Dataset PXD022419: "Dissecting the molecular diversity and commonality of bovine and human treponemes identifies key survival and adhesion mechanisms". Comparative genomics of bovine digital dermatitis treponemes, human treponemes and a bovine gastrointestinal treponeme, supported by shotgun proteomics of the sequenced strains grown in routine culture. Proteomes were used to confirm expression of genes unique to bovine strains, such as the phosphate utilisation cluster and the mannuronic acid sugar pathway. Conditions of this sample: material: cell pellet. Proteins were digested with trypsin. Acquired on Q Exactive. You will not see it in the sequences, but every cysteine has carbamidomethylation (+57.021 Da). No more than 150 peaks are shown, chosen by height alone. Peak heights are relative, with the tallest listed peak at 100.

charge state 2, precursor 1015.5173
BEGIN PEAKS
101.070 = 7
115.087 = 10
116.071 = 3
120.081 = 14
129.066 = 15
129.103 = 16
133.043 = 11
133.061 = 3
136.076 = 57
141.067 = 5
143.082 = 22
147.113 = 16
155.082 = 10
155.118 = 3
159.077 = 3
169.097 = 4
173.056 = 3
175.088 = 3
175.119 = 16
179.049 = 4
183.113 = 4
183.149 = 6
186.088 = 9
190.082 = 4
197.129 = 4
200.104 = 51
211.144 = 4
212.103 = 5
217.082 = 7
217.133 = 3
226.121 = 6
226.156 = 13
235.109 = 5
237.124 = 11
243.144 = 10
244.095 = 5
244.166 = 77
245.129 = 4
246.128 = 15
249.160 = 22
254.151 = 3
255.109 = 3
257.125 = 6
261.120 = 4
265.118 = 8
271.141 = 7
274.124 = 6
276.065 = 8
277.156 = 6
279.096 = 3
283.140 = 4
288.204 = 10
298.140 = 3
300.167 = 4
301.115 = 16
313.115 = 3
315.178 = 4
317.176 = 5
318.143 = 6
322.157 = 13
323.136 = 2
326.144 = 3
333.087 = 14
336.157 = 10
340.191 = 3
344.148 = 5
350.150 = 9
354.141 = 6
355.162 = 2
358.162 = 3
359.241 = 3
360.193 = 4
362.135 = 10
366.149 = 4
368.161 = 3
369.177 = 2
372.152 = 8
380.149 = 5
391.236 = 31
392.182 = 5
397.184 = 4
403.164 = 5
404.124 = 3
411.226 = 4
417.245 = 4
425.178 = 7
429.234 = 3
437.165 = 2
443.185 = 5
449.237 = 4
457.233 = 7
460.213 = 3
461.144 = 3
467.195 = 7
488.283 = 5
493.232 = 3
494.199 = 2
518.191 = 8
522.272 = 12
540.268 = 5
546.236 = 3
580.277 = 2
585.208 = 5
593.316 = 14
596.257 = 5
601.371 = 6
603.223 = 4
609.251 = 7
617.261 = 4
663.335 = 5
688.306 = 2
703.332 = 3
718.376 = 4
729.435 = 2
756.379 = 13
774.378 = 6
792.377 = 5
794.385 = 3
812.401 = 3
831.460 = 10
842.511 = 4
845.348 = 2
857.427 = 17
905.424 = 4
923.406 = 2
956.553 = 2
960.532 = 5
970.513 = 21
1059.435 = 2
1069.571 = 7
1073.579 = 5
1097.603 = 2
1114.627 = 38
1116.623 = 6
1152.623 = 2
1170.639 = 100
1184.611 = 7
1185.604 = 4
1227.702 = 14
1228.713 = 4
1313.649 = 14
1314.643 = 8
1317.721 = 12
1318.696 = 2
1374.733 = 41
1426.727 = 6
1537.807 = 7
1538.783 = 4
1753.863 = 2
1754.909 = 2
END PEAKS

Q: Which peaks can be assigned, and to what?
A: imm F = 120.08, imm Y = 136.08, y1 = 175.12, a2 = 249.16, b2 = 277.16, internal PIE = 340.19, y3 = 359.24, internal YDT-H2O = 362.14, internal YGF = 368.16, internal YDT = 380.15, b3 = 392.18, internal DTYG = 437.17, y4 = 488.28, b4 = 493.23, y6 = 718.38, y7 = 831.46, y9 = 1073.58, y10-H2O = 1152.62, y10 = 1170.64, y11 = 1317.72, y12 = 1374.73, y13 = 1537.81, y15 = 1753.86

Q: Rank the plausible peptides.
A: LYDTYGFPIELTEELAR
Conf.: 99%
Lower-ranked matches: -
Probable second peptide in the scan: AAGAGDCIEDVLTYAMFPK/2 at m/z 1014.98, with b2 = 143.08, y1 = 147.11, b3 = 200.10, y2 = 244.17, b4 = 271.14, y3 = 391.24, y5 = 593.32, b7 = 603.22, y6 = 756.38, b9 = 845.35, y7 = 857.43, y8 = 970.51, y10 = 1184.61, y11 = 1313.65, y12 = 1426.73